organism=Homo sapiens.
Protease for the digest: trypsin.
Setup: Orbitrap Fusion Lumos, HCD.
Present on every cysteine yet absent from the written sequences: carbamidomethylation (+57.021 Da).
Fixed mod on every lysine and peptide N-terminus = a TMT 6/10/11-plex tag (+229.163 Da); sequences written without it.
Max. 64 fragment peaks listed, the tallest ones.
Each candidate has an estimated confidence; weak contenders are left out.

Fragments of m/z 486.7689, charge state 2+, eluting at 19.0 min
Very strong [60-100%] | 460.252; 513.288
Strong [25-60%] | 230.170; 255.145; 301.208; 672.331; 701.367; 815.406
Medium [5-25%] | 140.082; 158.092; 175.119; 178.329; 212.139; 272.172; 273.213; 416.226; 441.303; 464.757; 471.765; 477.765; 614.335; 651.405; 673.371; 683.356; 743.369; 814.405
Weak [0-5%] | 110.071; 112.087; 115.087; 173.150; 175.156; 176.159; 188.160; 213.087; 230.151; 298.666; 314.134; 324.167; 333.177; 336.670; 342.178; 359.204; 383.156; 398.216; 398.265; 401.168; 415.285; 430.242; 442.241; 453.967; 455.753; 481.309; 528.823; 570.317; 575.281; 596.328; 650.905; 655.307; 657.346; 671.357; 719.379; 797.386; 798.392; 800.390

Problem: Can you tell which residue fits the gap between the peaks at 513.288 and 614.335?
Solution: The gap comes to 101.047. The residue that fits is threonine (T), residue mass 101.048.

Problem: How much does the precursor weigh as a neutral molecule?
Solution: The m/z less the proton mass (1.00728), all multiplied by 2, is 971.523 Da.

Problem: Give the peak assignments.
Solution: 112.087 = immonium R-NH3; 158.092 = y1-NH3; 175.119 = y1; 213.087 = internal PD; 230.170 = tag ion; 255.145 = y2-NH3; 272.172 = y2; 273.213 = a1; 301.208 = b1; 314.134 = internal PDT; 336.670 = y6 2+; 342.178 = y3-NH3; 359.204 = y3; 398.265 = b2; 401.168 = internal PDTS; 442.241 = y4-H2O; 460.252 = y4; 477.765 = parent-H2O 2+; 513.288 = b3; 575.281 = y5; 596.328 = b4-H2O; 614.335 = b4; 655.307 = y6-NH3; 672.331 = y6; 673.371 = a5; 683.356 = b5-H2O; 701.367 = b5

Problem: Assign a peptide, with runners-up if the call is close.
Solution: APDTSPR
Assignment confidence: near certain

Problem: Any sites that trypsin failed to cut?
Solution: None present.

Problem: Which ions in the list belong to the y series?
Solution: y1, y2, y3, y4, y5 and y6.